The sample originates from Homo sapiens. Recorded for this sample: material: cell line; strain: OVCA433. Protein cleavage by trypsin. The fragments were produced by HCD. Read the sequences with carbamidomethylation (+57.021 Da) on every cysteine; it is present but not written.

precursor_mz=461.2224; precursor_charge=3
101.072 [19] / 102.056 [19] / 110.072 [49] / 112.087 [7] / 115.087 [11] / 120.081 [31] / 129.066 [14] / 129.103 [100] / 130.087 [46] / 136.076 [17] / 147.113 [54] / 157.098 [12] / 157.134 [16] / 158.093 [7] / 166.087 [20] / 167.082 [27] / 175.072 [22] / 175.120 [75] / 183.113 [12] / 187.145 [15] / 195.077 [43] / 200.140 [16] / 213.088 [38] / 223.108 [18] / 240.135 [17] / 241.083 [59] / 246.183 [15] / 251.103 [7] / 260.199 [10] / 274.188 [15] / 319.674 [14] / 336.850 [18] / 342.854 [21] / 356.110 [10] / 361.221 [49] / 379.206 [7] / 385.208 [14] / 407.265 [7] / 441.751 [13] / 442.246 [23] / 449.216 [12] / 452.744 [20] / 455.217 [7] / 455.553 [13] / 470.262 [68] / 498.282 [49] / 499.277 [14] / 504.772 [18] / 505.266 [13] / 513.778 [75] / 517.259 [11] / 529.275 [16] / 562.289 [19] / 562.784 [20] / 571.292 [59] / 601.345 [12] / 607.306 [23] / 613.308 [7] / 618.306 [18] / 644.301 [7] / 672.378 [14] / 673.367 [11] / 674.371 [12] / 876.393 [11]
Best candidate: [Gln->pyro-Glu]-QEDSGLRDHSVR (0.99)
Modified residues: cyclisation to pyroglutamate on the N-terminus
Calculated mass: 1380.6382 Da
Protein: Lipid droplet-regulating VLDL assembly factor AUP1 (AUP1, Q9Y679)
Residues: 79-90
Taxon: Homo sapiens
Residues whose order the peaks leave open: Q1-E2
Fragment ions:
175.120  y1+
513.778  y9++
470.262  y8++
571.292  y10++
241.083  b2+
498.282  y4+
110.072  imm. H
361.221  y3+
213.088  a2+
442.246  int(GLRD)
342.854  y9+++
562.784  y10-NH3++
102.056  imm. E
562.289  y10-H2O++
101.072  imm. Q
504.772  y9-H2O++
274.188  y2+
385.208  y6++
441.751  y7++
505.266  y9-NH3++
356.110  b3+
158.093  y1-NH3+
613.308  y5+
455.217  parent-H2O+++
112.087  imm. R-NH3